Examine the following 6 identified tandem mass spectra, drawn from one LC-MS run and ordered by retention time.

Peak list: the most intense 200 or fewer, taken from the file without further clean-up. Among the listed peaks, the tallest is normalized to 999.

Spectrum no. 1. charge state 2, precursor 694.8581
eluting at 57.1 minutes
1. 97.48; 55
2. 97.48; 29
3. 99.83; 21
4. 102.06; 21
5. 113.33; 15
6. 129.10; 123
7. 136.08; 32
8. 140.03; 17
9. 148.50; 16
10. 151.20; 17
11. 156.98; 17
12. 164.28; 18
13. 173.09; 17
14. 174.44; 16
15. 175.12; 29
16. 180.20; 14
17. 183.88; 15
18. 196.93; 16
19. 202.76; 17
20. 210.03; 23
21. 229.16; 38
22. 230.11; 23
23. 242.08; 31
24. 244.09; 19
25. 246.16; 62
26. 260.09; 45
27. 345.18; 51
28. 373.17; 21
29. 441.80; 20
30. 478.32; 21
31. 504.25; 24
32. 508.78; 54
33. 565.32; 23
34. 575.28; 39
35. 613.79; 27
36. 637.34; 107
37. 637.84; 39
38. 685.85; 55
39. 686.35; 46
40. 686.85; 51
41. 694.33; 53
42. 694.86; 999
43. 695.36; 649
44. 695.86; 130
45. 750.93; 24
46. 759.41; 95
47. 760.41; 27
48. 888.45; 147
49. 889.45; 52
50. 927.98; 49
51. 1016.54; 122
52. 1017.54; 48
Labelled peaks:
102.06 imm E
175.12 y1
242.08 b3-18
246.16 y2
260.09 b3
345.18 a4
373.17 b4
504.25 y4
508.78 y9^2
565.32 y10^2
575.28 y5
637.34 y12^2
637.84 y12^2 isotope
685.85 precursor-18^2
694.86 precursor^2
695.36 precursor^2 isotope
695.86 precursor^2 2nd isotope
759.41 y7
760.41 y7 isotope
888.45 y8
889.45 y8 isotope
1016.54 y9
1017.54 y9 isotope
Proposed sequence: DSGIKEALAEEAR (confident)
Formula: C57H97N17O23
Error: +5.3 ppm
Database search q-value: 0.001
Measured neutral mass: 1387.702 Da

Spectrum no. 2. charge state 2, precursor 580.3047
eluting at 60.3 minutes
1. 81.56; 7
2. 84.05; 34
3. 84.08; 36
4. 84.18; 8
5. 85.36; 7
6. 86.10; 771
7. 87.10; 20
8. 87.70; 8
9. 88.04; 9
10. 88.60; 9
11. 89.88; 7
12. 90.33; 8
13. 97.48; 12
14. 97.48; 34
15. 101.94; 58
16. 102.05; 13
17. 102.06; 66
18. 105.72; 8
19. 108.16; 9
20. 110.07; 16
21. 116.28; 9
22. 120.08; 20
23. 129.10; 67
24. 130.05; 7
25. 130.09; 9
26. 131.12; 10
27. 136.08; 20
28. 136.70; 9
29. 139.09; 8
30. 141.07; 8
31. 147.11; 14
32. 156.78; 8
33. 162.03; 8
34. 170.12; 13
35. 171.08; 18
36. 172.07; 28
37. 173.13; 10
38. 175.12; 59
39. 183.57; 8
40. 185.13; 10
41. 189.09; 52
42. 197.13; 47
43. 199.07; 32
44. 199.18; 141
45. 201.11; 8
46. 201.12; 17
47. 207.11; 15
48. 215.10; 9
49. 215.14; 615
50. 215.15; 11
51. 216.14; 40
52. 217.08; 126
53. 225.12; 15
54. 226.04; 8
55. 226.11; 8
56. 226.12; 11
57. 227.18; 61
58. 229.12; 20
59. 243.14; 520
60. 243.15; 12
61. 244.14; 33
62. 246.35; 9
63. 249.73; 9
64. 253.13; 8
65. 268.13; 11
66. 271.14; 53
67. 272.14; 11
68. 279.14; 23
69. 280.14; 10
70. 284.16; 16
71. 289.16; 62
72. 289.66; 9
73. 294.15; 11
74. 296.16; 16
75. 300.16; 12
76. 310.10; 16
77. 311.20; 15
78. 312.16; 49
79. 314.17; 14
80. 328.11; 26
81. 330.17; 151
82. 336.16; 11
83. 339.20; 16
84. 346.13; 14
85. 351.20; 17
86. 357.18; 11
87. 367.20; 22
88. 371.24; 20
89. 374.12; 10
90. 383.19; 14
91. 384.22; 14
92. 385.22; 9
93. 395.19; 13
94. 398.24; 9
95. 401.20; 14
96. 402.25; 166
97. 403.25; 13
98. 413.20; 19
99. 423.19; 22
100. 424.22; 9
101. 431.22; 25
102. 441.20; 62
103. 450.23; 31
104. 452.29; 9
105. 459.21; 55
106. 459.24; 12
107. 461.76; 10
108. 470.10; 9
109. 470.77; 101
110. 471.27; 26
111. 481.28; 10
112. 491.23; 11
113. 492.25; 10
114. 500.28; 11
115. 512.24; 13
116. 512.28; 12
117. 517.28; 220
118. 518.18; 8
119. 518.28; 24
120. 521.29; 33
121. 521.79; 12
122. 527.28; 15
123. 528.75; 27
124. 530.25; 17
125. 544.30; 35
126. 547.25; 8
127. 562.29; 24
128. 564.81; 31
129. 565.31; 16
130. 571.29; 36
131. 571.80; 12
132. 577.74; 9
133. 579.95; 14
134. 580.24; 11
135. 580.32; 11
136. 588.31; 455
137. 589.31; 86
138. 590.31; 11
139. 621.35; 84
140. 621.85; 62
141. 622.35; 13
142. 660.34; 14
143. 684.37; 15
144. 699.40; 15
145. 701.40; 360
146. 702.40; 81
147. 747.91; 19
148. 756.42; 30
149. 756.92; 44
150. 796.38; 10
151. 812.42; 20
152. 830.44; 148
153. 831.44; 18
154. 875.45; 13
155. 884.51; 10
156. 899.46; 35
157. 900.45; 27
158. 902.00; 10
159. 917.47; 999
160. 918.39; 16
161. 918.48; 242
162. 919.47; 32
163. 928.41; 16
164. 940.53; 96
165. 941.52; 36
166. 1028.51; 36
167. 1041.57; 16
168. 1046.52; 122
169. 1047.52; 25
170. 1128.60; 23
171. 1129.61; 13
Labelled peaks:
84.05 imm E-18
86.10 imm L/I
87.10 imm L/I isotope
88.04 imm D
102.06 imm E
175.12 y1
185.13 internal LA
189.09 internal ES-28
199.07 internal ES-18
201.12 internal DI-28
215.14 a2
216.14 a2 isotope
217.08 internal ES
225.12 b2-18
229.12 internal DI
243.14 b2
244.14 b2 isotope
272.14 y2-17
289.16 y2
296.16 internal ELA-18
300.16 internal LAD
312.16 b3-18
314.17 internal ELA
328.11 internal ESE-18
330.17 b3
346.13 internal ESE
351.20 y6^2
385.22 y3-17
401.20 internal SELA
402.25 y3
403.25 y3 isotope
431.22 a4
441.20 b4-18
450.23 y8-18^2
459.21 b4
459.24 y8^2
517.28 y4
518.28 y4 isotope
571.29 precursor-18^2
571.80 precursor-18^2 isotope
588.31 y5
589.31 y5 isotope
590.31 y5 2nd isotope
684.37 y6-17
701.40 y6
702.40 y6 isotope
812.42 y7-18
830.44 y7
831.44 y7 isotope
899.46 y8-18
900.45 y8-17
917.47 y8
918.48 y8 isotope
919.47 y8 2nd isotope
1028.51 y9-18
1046.52 y9
1047.52 y9 isotope
Proposed sequence: LESELADINR (confident)
Formula: C48H82N14O19
Error: +5.8 ppm
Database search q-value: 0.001
Measured neutral mass: 1158.595 Da

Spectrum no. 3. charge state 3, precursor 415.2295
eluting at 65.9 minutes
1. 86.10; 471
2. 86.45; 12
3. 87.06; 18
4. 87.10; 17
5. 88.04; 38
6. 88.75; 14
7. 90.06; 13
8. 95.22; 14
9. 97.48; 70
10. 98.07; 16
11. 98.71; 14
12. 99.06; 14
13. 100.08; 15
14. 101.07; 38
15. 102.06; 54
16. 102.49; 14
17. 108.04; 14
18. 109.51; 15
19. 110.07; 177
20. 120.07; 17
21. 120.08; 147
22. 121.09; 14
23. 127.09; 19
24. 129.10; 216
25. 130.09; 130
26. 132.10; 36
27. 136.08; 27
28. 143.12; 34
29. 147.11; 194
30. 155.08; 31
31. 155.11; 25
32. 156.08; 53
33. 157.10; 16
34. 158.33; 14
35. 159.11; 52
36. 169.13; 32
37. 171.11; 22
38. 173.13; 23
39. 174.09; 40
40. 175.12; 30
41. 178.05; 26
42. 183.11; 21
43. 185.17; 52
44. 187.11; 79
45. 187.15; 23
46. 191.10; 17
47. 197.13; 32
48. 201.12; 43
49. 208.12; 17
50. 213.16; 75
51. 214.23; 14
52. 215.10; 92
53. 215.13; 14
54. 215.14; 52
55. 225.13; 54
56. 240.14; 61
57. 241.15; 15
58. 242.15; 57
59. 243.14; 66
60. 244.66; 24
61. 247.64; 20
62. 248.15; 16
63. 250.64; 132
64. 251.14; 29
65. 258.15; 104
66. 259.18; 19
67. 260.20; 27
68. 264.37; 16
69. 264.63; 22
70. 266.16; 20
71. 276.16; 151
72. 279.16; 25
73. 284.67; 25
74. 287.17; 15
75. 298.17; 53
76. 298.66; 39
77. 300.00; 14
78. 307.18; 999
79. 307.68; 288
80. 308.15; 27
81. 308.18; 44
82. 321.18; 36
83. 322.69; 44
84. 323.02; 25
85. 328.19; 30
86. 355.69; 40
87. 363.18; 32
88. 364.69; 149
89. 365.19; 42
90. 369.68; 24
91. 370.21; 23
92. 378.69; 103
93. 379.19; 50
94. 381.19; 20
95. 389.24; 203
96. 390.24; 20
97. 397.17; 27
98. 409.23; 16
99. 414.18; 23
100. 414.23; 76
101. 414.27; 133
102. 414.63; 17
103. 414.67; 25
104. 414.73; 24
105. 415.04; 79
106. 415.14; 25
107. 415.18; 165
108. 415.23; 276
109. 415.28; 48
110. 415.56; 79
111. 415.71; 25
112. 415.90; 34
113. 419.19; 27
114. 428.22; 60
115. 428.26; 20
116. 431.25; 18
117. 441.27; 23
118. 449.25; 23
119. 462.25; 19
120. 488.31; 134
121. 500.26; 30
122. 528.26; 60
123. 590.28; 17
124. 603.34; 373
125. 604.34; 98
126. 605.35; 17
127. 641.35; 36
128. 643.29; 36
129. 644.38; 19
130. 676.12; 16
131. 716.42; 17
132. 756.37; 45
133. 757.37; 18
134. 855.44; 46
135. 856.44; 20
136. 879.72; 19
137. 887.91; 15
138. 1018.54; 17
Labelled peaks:
86.10 imm L/I
87.10 imm L/I isotope
88.04 imm D
102.06 imm E
110.07 imm H
120.08 imm F
121.09 imm F isotope
129.10 y1-18
130.09 y1-17
147.11 y1
185.17 internal VL-28
187.11 internal DV-28
191.10 b3^2
213.16 internal VL
215.10 internal DV
215.14 internal LE-28
243.14 internal LE
244.66 y4^2
248.15 b2-18
258.15 y2-18
264.63 b4^2
266.16 b2
276.16 y2
321.18 b5^2
328.19 internal LDV
363.18 b3-18
369.68 b6-18^2
378.69 b6^2
379.19 b6^2 isotope
381.19 b3
389.24 y3
390.24 y3 isotope
409.23 precursor-18^3
415.23 precursor^3
415.56 precursor^3 isotope
415.90 precursor^3 2nd isotope
428.22 b7^2
441.27 internal LDVL
488.31 y4
500.26 a4
528.26 b4
603.34 y5
604.34 y5 isotope
605.35 y5 2nd isotope
641.35 b5
716.42 y6
756.37 b6
757.37 b6 isotope
855.44 b7
856.44 b7 isotope
Proposed sequence: HKDFLDVLEK (confident)
Formula: C57H90N14O17
Error: +4.7 ppm
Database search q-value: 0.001
Measured neutral mass: 1242.667 Da

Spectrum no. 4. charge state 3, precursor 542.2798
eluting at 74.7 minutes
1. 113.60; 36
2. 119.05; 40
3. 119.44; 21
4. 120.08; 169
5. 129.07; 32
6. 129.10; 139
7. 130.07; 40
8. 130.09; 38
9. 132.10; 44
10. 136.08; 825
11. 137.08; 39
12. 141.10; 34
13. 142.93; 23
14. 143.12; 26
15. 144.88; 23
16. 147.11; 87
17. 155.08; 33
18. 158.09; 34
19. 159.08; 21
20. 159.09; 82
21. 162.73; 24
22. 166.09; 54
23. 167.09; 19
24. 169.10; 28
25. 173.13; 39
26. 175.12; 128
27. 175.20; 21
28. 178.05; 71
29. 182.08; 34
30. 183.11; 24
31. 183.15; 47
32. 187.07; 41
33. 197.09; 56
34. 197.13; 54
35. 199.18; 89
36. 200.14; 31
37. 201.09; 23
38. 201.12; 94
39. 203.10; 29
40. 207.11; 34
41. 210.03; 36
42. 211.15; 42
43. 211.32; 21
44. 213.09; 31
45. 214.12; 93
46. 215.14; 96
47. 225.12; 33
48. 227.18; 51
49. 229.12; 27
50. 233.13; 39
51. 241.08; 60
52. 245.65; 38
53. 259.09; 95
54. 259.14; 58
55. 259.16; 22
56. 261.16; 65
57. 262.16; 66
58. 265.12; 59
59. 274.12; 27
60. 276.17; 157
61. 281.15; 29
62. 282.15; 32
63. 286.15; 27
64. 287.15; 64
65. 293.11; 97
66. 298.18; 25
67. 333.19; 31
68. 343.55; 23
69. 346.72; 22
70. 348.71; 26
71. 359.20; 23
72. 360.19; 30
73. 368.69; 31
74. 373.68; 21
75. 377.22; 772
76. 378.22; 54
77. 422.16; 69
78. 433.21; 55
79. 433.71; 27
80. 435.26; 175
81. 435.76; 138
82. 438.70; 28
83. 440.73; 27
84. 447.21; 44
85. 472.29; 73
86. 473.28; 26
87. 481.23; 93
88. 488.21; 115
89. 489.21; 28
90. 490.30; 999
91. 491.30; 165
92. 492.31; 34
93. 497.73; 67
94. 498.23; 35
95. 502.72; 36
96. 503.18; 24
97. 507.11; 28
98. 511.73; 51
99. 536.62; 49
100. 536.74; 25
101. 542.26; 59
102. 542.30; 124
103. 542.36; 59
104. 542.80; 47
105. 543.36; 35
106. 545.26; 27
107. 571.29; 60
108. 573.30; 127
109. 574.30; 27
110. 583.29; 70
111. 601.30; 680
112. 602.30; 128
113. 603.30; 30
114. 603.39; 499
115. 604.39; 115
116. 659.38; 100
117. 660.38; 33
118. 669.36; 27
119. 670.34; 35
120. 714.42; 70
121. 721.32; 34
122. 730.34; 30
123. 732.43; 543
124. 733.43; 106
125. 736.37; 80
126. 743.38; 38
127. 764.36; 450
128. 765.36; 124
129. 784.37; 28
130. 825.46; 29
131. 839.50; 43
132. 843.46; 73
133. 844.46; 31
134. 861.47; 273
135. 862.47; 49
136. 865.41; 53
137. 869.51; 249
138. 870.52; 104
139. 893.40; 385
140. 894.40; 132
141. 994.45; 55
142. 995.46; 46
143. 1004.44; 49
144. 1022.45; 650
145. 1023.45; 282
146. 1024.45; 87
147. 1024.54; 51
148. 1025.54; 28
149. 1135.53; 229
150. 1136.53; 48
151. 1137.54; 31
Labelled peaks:
136.08 imm Y
137.08 imm Y isotope
158.09 y1-17
173.13 internal SI-28
175.12 y1
183.11 internal SI-18
197.13 internal LT-18
199.18 internal LL-28
201.12 internal SI
203.10 internal TT
215.14 internal LT
227.18 internal LL
241.08 internal EE-18
245.65 y4^2
259.09 internal EE
259.14 y2-17
265.12 internal YE-28
276.17 y2
286.15 b2
293.11 internal YE
359.20 y3-18
360.19 y3-17
373.68 b6-18^2
377.22 y3
378.22 y3 isotope
422.16 internal YEE
447.21 b7^2
472.29 y4-18
473.28 y4-17
488.21 b4
489.21 b4 isotope
490.30 y4
491.30 y4 isotope
492.31 y4 2nd isotope
502.72 b8-18^2
511.73 b8^2
573.30 a5
574.30 a5 isotope
583.29 b5-18
601.30 b5
602.30 b5 isotope
603.30 b5 2nd isotope
603.39 y5
604.39 y5 isotope
670.34 y11^2
714.42 y6-18
732.43 y6
733.43 y6 isotope
736.37 a6
764.36 b6
765.36 b6 isotope
843.46 y7-18
844.46 y7-18 isotope
861.47 y7
862.47 y7 isotope
865.41 a7
893.40 b7
894.40 b7 isotope
994.45 a8
995.46 a8 isotope
1004.44 b8-18
1022.45 b8
1023.45 b8 isotope
1024.45 b8 2nd isotope
1024.54 y8
1025.54 y8 isotope
1135.53 b9
1136.53 b9 isotope
1137.54 b9 2nd isotope
Proposed sequence: ERDSIYEELLTTR (confident)
Formula: C69H113N19O26
Error: +4.4 ppm
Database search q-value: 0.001
Measured neutral mass: 1623.818 Da

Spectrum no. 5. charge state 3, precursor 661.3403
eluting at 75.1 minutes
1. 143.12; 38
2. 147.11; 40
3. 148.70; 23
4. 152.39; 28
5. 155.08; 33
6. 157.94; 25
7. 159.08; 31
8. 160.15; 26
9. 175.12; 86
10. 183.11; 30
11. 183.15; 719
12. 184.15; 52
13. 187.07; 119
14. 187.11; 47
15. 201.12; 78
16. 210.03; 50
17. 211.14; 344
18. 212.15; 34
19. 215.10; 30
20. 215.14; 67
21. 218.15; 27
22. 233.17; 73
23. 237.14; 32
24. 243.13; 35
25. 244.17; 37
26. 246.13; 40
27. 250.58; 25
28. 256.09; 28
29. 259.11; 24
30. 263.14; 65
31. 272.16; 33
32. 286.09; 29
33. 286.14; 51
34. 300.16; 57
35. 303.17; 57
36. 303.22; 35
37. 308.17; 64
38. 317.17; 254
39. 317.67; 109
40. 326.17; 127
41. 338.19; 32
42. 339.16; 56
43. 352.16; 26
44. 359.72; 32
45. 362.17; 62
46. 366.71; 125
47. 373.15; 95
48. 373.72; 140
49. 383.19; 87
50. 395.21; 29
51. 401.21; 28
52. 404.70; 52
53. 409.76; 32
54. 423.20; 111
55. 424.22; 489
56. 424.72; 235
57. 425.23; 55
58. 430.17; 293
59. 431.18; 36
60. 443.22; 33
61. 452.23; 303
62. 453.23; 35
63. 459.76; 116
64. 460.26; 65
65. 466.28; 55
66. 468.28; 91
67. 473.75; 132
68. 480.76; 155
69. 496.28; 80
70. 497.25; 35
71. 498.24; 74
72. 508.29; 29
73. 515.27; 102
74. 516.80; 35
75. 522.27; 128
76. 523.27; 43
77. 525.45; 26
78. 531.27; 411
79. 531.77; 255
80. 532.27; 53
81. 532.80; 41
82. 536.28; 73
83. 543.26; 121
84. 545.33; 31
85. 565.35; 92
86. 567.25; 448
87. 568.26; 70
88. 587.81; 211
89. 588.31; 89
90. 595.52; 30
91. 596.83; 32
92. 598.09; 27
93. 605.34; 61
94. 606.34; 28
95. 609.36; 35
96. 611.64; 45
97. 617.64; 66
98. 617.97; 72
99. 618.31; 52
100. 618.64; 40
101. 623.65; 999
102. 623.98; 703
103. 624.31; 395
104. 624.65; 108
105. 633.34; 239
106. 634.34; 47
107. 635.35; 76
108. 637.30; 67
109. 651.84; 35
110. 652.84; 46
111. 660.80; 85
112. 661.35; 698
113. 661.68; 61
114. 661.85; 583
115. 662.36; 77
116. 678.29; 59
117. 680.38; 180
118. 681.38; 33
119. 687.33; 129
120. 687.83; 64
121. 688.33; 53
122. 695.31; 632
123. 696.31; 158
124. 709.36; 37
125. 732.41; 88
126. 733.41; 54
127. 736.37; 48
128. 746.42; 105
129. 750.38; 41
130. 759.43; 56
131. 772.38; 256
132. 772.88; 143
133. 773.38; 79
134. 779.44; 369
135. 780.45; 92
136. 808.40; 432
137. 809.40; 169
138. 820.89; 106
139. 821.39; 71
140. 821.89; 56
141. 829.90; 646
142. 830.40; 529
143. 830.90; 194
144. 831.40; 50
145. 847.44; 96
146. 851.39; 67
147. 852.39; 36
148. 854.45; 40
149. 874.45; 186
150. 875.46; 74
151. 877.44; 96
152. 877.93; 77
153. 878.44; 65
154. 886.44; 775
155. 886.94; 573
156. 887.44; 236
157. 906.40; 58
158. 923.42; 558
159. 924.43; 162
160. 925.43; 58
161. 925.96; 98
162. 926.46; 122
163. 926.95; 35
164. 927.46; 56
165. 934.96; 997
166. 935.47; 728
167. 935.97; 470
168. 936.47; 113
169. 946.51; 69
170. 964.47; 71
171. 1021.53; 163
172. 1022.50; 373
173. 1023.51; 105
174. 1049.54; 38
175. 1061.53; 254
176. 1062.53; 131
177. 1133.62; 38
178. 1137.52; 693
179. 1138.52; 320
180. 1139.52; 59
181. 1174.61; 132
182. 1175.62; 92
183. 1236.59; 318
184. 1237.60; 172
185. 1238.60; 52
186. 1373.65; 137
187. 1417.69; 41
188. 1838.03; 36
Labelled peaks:
175.12 y1
183.15 a2
184.15 a2 isotope
187.11 internal VD-28
211.14 b2
212.15 b2 isotope
215.10 internal VD
237.14 internal HV
286.14 internal IDG
308.17 internal GLH
326.17 internal PID
338.19 y2
339.16 y5-18^2
352.16 internal HVD
373.72 b7^2
383.19 internal PIDG
404.70 y6^2
423.20 internal DGLH
443.22 internal DVDL
452.23 y3
453.23 y3 isotope
468.28 a5
480.76 b9^2
496.28 b5
567.25 y4
568.26 y4 isotope
587.81 b11^2
588.31 b11^2 isotope
609.36 b6
623.65 y16^3
623.98 y16^3 isotope
624.31 y16^3 2nd isotope
624.65 y16^3 3rd isotope
633.34 internal PIDGLH
634.34 internal PIDGLH isotope
635.35 b12-18^2
678.29 y5-17
687.33 y11^2
687.83 y11^2 isotope
688.33 y11^2 2nd isotope
695.31 y5
696.31 y5 isotope
746.42 b7
772.38 y13^2
772.88 y13^2 isotope
773.38 y13^2 2nd isotope
808.40 y6
809.40 y6 isotope
820.89 y14-18^2
821.39 y14-18^2 isotope
821.89 y14-18^2 2nd isotope
829.90 y14^2
830.40 y14^2 isotope
830.90 y14^2 2nd isotope
831.40 y14^2 3rd isotope
877.44 y15-18^2
877.93 y15-18^2 isotope
878.44 y15-18^2 2nd isotope
886.44 y15^2
886.94 y15^2 isotope
887.44 y15^2 2nd isotope
906.40 y7-17
923.42 y7
924.43 y7 isotope
925.96 y16-18^2
926.46 y16-17^2
926.95 y16-17^2 isotope
927.46 y16-17^2 2nd isotope
934.96 y16^2
935.47 y16^2 isotope
935.97 y16^2 2nd isotope
936.47 y16^2 3rd isotope
1022.50 y8
1023.51 y8 isotope
1137.52 y9
1138.52 y9 isotope
1139.52 y9 2nd isotope
1174.61 b11
1175.62 b11 isotope
1236.59 y10
1237.60 y10 isotope
1238.60 y10 2nd isotope
1373.65 y11
Proposed sequence: IPIDGLHVDVDLQDNYR (confident)
Formula: C87H136N24O29
Error: +4.3 ppm
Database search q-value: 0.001
Measured neutral mass: 1980.999 Da

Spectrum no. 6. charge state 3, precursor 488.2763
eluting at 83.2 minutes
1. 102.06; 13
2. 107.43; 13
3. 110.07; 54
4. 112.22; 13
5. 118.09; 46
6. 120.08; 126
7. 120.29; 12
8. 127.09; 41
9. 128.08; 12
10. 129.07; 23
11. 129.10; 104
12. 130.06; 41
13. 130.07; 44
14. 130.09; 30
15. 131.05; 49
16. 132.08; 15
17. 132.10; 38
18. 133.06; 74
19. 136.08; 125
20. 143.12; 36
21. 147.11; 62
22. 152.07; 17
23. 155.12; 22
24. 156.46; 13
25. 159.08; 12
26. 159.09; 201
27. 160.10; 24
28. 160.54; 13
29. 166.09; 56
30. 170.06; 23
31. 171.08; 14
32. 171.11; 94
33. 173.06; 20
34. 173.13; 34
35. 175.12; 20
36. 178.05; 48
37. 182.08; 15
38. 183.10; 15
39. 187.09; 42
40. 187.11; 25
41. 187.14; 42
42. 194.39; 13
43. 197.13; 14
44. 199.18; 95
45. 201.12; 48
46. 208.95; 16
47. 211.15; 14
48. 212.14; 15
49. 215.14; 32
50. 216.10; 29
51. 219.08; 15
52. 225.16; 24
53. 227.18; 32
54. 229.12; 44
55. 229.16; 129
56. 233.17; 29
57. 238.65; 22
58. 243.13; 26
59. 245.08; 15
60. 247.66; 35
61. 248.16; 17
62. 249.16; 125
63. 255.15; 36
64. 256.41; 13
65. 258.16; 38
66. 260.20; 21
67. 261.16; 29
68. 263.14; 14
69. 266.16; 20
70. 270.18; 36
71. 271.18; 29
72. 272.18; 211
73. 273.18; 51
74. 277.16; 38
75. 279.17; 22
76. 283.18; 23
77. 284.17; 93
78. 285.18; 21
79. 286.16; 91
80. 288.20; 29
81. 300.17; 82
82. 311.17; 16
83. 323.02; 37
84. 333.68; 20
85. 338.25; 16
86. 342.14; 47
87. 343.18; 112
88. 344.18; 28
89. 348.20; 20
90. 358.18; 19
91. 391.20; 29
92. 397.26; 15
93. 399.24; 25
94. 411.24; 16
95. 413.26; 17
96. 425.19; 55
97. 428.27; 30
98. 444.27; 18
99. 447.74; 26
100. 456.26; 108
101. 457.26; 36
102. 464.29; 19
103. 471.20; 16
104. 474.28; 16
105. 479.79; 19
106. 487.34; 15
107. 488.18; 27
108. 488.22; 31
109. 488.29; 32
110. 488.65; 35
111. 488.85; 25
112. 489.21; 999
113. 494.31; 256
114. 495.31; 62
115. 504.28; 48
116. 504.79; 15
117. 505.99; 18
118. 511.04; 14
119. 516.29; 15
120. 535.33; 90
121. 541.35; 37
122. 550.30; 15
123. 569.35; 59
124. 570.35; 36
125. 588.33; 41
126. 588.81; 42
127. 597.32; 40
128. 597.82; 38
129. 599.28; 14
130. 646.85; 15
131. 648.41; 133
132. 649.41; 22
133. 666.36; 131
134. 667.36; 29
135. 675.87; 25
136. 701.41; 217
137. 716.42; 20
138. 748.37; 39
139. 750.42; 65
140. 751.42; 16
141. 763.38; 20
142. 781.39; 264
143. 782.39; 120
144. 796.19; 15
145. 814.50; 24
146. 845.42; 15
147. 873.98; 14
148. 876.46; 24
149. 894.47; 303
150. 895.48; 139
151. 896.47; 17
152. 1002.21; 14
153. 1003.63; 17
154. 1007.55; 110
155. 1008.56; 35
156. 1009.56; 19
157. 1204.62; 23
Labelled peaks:
110.07 imm H
129.10 y1-18
130.09 y1-17
143.12 a2
147.11 y1
159.09 imm W
160.10 imm W isotope
171.11 b2
247.66 y4^2
248.16 y4^2 isotope
266.16 y2-18
270.18 b3
284.17 y2
285.18 y2 isotope
333.68 y6^2
343.18 internal GVW
344.18 internal GVW isotope
348.20 internal PLH
391.20 y7^2
397.26 y3
399.24 internal VWI
413.26 internal WIL
428.27 a4
447.74 y8^2
456.26 b4
457.26 b4 isotope
494.31 y4
495.31 y4 isotope
504.28 y9^2
504.79 y9^2 isotope
541.35 a5
569.35 b5
570.35 b5 isotope
588.81 y10-17^2
597.32 y10^2
597.82 y10^2 isotope
666.36 y6
667.36 y6 isotope
781.39 y7
782.39 y7 isotope
876.46 y8-18
894.47 y8
895.48 y8 isotope
896.47 y8 2nd isotope
1007.55 y9
1008.56 y9 isotope
1009.56 y9 2nd isotope
Proposed sequence: LGVWILDGDPLHK (confident)
Formula: C69H107N17O18
Error: +6.2 ppm
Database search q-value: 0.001
Measured neutral mass: 1461.807 Da

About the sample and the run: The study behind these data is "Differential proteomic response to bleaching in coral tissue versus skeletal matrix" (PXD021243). Sample conditions: organism: Montipora capitata; material: skeletal matrix; treatment: non-bleached. For digestion, trypsin was used. Mass spectrometer Q Exactive, fragmentation HCD.